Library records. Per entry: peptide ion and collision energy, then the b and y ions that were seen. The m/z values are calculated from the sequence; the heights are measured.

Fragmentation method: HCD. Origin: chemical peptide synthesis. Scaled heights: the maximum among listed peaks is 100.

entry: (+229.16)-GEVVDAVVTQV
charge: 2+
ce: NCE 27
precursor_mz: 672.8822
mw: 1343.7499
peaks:
246.1448,27.0 y2
347.1925,44.0 y3
446.2609,8.0 y4
515.3027,4.0 b3
614.3711,8.0 b4
729.3980,20.0 b5
800.4351,67.0 b6
899.5035,100.0 b7
998.5720,85.0 b8
1099.6196,25.0 b9
//

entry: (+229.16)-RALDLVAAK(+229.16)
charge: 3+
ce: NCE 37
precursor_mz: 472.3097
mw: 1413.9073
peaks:
193.6393,3.0 b1^2+
229.1579,2.0 b2^2+
285.6999,2.0 b3^2+
343.2133,100.0 b4^2+
376.2757,17.0 y1
386.2713,1.0 b1
399.7554,16.0 b5^2+
447.3128,25.0 y2
449.2896,13.0 b6^2+
457.3084,1.0 b2
484.8082,8.0 b7^2+
518.3500,41.0 y3
520.3267,2.0 b8^2+
617.4184,7.0 y4
685.4194,13.0 b4
730.5024,11.0 y5
798.5035,8.0 b5
897.5719,2.0 b6
968.6090,2.0 b7
//

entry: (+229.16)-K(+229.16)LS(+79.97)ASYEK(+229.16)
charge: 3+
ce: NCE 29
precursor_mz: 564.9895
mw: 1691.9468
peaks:
294.2177,54.0 b1^2+
350.7597,88.0 b2^2+
376.2757,82.0 y1
434.2589,41.0 b3^2+
469.7775,31.0 b4^2+
505.3183,73.0 y2
513.2935,37.0 b5^2+
594.8251,14.0 b6^2+
659.3464,30.0 b7^2+
668.3817,78.0 y3
755.4137,50.0 y4
826.4508,100.0 y5
//

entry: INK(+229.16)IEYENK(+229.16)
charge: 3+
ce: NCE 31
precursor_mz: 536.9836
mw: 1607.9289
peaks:
228.1343,15.0 b2
293.1997,62.0 b3^2+
349.7418,3.0 b4^2+
376.2757,26.0 y1
391.7159,4.0 y4^2+
414.2631,7.0 b5^2+
490.3187,61.0 y2
495.7947,3.0 b6^2+
560.3160,3.0 b7^2+
585.3922,62.0 b3
619.3613,53.0 y3
691.4082,18.0 y7^2+
698.4763,11.0 b4
748.4297,18.0 y8^2+
782.4246,100.0 y4
827.5188,21.0 b5
911.4672,45.0 y5
990.5822,2.0 b6
1024.5513,3.0 y6
//

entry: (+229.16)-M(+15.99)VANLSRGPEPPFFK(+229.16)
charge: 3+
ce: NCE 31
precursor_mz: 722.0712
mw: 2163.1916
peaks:
376.2757,9.1 y1
432.7627,36.4 y5^2+
509.2893,9.1 b7^2+
650.8477,81.8 b10^2+
767.4653,18.2 y4
844.9697,18.2 y13^2+
864.5181,100.0 y5
894.5039,18.2 y14^2+
1147.6349,9.1 y8
//

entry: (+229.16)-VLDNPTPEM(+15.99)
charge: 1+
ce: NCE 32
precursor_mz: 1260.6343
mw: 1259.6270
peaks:
166.0532,1.0 y1
329.2386,24.0 b1
392.1486,25.0 y3
442.3227,17.0 b2
493.1963,2.0 y4
557.3496,100.0 b3
590.2490,8.0 y5
671.3926,76.0 b4
704.2920,2.0 y6
768.4453,24.0 b5
869.4930,64.0 b6
966.5458,1.0 b7
1095.5884,14.0 b8
//

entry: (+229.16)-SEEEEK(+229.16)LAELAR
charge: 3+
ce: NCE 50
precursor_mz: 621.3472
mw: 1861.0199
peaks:
175.1190,100.0 y1
246.1561,13.0 y2
280.1635,1.0 y5^2+
317.2022,21.0 b1
359.2401,26.0 y3
446.2448,32.0 b2
488.2827,6.0 y4
559.3198,13.0 y5
575.2874,34.0 b3
595.8189,37.0 b6^2+
652.3609,8.0 b7^2+
672.4039,10.0 y6
687.8795,4.0 b8^2+
704.3300,32.0 b4
752.4008,2.0 b9^2+
833.3726,29.0 b5
//

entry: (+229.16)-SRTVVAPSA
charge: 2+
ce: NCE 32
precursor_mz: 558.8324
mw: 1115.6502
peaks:
177.0870,7.0 y2
274.1397,100.0 y3
337.2133,5.0 b4^2+
345.1768,19.0 y4
386.7476,21.0 b5^2+
422.2661,63.0 b6^2+
470.7925,49.0 b7^2+
514.3085,58.0 b8^2+
543.3137,4.0 y6
673.4194,5.0 b4
772.4879,22.0 b5
843.5250,77.0 b6
//

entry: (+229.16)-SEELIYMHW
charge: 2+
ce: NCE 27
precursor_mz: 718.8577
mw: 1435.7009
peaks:
205.0972,2.0 y1
342.1561,43.0 y2
446.2448,2.0 b2
473.1966,9.0 y3
575.2874,5.0 b3
616.8128,53.0 b8^2+
636.2599,9.0 y4
688.3715,19.0 b4
801.4556,53.0 b5
964.5189,80.0 b6
1095.5593,100.0 b7
1232.6183,2.0 b8
//

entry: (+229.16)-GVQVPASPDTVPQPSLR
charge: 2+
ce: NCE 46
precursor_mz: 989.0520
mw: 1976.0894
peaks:
175.1190,28.0 y1
287.1917,65.0 b1
288.2030,9.0 y2
375.2350,1.0 y3
386.2601,79.0 b2
472.2878,13.0 y4
514.3187,100.0 b3
613.3871,21.0 b4
697.3992,15.0 y6
710.4398,1.0 b5
781.4769,4.0 b6
796.4676,4.0 y7
868.5090,3.0 b7
897.5153,15.0 y8
1080.5887,1.0 b9
1109.5950,2.0 y10
1364.7168,3.0 y13
//

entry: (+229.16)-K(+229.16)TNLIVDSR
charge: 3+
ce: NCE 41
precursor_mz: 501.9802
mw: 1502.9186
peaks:
175.1190,13.0 y1
262.1510,100.0 y2
294.2177,2.0 b1^2+
344.7415,3.0 b2^2+
377.1779,2.0 y3
401.7630,32.0 b3^2+
458.3050,29.0 b4^2+
476.2463,3.0 y4
514.8470,15.0 b5^2+
564.3813,3.0 b6^2+
587.4281,1.0 b1
589.3304,3.0 y5
621.8947,16.0 b7^2+
665.4108,2.0 b8^2+
702.4145,2.0 y6
802.5187,3.0 b3
816.4574,1.0 y7
915.6028,2.0 b4
917.5051,3.0 y8
//

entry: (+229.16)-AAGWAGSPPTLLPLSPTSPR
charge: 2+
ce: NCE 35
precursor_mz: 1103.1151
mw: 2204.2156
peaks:
175.1190,6.6 y1
272.1717,8.2 y2
301.2073,34.4 b1
359.2037,4.9 y3
372.2444,26.2 b2
429.2659,37.7 b3
557.3042,18.0 y5
615.3452,41.0 b4
644.3362,11.5 y6
686.3823,34.4 b5
688.4008,14.8 y13^2+
743.4038,32.8 b6
757.4203,3.3 y7
830.4358,72.1 b7
854.4730,54.1 y8
967.5571,13.1 y9
1080.6411,6.6 y10
1125.5890,6.6 b10
1181.6888,3.3 y11
1238.6731,11.5 b11
1278.7416,16.4 y12
1351.7572,18.0 b12
1375.7944,100.0 y13
1462.8264,13.1 y14
1519.8479,41.0 y15
1561.8939,4.9 b14
1590.8850,31.2 y16
1776.9644,8.2 y17
1833.9857,13.1 y18
1905.0228,11.5 y19
//